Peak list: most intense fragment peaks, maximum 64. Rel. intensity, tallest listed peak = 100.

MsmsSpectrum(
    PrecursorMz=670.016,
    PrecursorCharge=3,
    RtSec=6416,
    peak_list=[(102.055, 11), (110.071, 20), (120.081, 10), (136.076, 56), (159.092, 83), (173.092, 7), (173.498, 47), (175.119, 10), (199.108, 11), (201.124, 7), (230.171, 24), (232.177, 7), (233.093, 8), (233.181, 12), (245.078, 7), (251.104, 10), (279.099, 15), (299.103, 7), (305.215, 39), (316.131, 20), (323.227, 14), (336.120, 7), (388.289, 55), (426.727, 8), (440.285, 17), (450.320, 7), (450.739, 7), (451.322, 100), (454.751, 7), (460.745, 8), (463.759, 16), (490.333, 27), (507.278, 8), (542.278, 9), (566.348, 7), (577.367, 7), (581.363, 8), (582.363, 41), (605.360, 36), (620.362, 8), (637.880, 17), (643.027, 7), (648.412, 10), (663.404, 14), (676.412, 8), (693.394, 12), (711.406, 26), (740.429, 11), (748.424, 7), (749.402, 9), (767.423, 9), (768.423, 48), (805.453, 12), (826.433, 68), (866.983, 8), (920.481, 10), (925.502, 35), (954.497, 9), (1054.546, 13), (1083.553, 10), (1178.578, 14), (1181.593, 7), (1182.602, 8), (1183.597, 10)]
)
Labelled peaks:
y1+ +K[TMTpro]: 451.32
y2+ +M: 582.36
y3+ +E: 711.41
y4+ +D: 826.43
y5+ +V: 925.50
y6+ +E: 1054.55
b2+ +YD: 279.10
b3+ +G: 336.12
b4+ +K[TMTpro]: 768.42
b5+ +W: 954.50
b6+ +E: 1083.55
b6++: 542.28
y3-H2O+: 693.39
a2+: 251.10
a4+: 740.43
int DE: 245.08
int WE: 316.13
int GK[TMTpro]: 490.33
int DGK[TMTpro]: 605.36
int GK[TMTpro]W: 676.41
int GK[TMTpro]WE: 805.45
imm(E): 102.06
imm(Y): 136.08
imm(W): 159.09
intact tag: 305.22
Interpretation: YDGK[TMTpro]WEVDEMK[TMTpro] (99%)
Modified residues: a TMTpro tag on K4 and a TMTpro tag on K11
Calculated monoisotopic mass: 2007.0269 Da
Cleavages seen: 9 of 10
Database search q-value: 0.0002
Protein match: Calnexin (Canx, P35564)
Taxon: Mus musculus

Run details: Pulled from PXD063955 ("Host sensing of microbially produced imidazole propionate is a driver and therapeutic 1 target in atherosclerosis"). Organism of origin: Mus musculus. Proteolysis: trypsin. Data were collected with HCD fragmentation on Orbitrap Fusion.